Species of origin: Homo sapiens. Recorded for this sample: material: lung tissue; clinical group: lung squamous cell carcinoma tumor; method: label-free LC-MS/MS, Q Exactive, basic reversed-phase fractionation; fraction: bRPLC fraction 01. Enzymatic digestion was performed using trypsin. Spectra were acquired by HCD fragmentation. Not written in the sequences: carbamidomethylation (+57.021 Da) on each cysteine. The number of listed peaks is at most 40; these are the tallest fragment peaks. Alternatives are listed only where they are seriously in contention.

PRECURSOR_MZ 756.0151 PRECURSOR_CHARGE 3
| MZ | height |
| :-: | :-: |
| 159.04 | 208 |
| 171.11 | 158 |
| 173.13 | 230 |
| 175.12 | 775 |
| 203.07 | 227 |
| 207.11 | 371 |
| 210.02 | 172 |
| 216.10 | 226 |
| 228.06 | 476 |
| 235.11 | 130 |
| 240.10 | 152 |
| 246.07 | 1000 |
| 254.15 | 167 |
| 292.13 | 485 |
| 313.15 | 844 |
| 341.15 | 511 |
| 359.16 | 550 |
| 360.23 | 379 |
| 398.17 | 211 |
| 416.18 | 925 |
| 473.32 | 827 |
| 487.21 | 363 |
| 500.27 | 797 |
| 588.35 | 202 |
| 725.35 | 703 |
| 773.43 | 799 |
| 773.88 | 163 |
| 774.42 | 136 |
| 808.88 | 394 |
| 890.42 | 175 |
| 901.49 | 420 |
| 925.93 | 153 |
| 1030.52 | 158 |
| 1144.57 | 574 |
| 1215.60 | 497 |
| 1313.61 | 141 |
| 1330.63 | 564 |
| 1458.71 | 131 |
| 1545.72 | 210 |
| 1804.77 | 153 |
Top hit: [Carbamyl]-DSLGAYASQDANEQGQDLGKR 99%
Modified residues: carbamylation on the N-terminus; Molecular formula: C91H144N30O38; Precursor error: -1.0 ppm; Share of listed intensity explained: 76%; Organism: Homo sapiens
Labelled peaks: 175.12 (y1) | 360.23 (y3) | 473.32 (y4) | 588.35 (y5) | 773.43 (y7) | 901.49 (y8) | 1030.52 (y9) | 1144.57 (y10) | 1215.60 (y11) | 1330.63 (y12) | 1458.71 (y13) | 1545.72 (y14) | 808.88 (y15 2+) | 890.42 (y16 2+) | 925.93 (y17 2+) | 159.04 (b1) | 246.07 (b2) | 359.16 (b3) | 416.18 (b4) | 487.21 (b5) | 1313.61 (y12-NH3) | 228.06 (b2-H2O) | 341.15 (b3-H2O) | 398.17 (b4-H2O) | 171.11 (int LG) | 207.11 (int AY-CO) | 216.10 (int SQ) | 235.11 (int AY) | 292.13 (int GAY)